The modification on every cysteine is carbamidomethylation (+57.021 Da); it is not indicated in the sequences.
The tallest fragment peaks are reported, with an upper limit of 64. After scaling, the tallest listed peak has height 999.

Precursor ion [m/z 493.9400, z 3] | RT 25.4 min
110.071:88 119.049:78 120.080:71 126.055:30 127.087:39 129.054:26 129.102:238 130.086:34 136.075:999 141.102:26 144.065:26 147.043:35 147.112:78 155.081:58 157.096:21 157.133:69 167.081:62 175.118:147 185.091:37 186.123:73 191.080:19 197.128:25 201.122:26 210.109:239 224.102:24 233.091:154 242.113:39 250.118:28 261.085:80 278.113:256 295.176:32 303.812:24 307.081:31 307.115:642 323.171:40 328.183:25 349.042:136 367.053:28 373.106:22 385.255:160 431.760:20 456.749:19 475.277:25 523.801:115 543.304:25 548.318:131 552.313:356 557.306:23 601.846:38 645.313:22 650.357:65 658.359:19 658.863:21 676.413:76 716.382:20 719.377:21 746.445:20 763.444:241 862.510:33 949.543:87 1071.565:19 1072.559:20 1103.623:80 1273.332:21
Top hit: YNVGPSVSKYPLR 90%
PTMs: none | Elemental formula: C68H106N18O19 | Calculated mass: 1478.7882 Da | Protein: Fibronectin (FN1, P02751) | Position in protein: 1042-1054 | Taxon: Homo sapiens | Residues whose order the peaks leave open: P11-L12
Peak identities: 127.087 [int GP-CO] | 129.102 [int VG-CO] | 136.075 [Y immonium] | 155.081 [int GP] | 157.096 [int VG] | 167.081 [int PS-H2O] | 175.118 [y1] | 185.091 [int PS] | 224.102 [int GPS-H2O] | 242.113 [int GPS] | 250.118 [a2] | 261.085 [b2-NH3] | 278.113 [b2] | 385.255 [y3] | 431.760 [y7++] | 475.277 [y8++] | 523.801 [y9++] | 543.304 [y10-H2O++] | 548.318 [y4] | 552.313 [y10++] | 601.846 [y11++] | 650.357 [y12-NH3++] | 658.863 [y12++] | 676.413 [y5] | 763.444 [y6] | 862.510 [y7] | 949.543 [y8] | 1103.623 [y10]

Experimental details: The sample was taken from Homo sapiens. Experimental condition: material: urine; clinical group: healthy; extract: protein fraction (ultrafiltration retentate, digested); fraction: fraction 6; method: LC-MS/MS, Q Exactive. MS/MS fragmentation: HCD.